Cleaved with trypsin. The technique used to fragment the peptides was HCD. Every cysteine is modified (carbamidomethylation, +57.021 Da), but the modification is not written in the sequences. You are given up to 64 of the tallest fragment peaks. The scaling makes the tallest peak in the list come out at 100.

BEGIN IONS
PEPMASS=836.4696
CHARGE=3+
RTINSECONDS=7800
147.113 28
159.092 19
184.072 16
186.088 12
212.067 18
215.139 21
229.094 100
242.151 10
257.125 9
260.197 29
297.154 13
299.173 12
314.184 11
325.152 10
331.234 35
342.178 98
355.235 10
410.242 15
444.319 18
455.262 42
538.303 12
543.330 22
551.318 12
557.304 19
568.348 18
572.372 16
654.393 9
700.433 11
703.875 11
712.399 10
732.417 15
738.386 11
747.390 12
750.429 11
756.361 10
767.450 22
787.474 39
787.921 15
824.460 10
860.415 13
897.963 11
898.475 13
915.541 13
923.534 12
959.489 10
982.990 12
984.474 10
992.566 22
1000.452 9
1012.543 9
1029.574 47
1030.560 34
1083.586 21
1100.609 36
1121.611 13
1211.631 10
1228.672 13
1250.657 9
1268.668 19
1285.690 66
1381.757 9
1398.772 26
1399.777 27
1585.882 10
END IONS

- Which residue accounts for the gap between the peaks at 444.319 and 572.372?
  A difference of 128.053 is observed; it matches glutamine (Q), residue mass 128.059.

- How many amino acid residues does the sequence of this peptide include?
  24 amino acid residues.

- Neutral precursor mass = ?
  Applying (m/z − 1.00728) × 3 yields 2506.387 Da.

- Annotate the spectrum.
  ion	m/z
y1	147.113
internal-GQ	186.088
b2-NH3	212.067
b2	229.094
internal-LQ	242.151
internal-QQ	257.125
y2	260.197
internal-LGQ	299.173
a3	314.184
b3-NH3	325.152
y3	331.234
b3	342.178
internal-LLQ	355.235
y4	444.319
b4	455.262
b5-NH3	551.318
b5	568.348
y5	572.372
y6	700.433
b7	767.450
y7	787.474
b8	824.460
b9	923.534
b10-H2O	992.566
y9-NH3	1012.543
y9	1029.574
y10-NH3	1083.586
y10	1100.609
y11-NH3	1211.631
y11	1228.672
y12-NH3	1268.668
y12	1285.690
y13-NH3	1381.757
y13	1398.772
y13 M+1	1399.777

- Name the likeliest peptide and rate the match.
  NNILLQAGVSVLGQANQSQQLALK (high, 99%)

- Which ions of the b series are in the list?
  b2, b3, b4, b5, b7, b8 and b9.

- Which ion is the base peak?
  It is b2 at m/z 229.094: the first 2 residues (NN), charge 1+.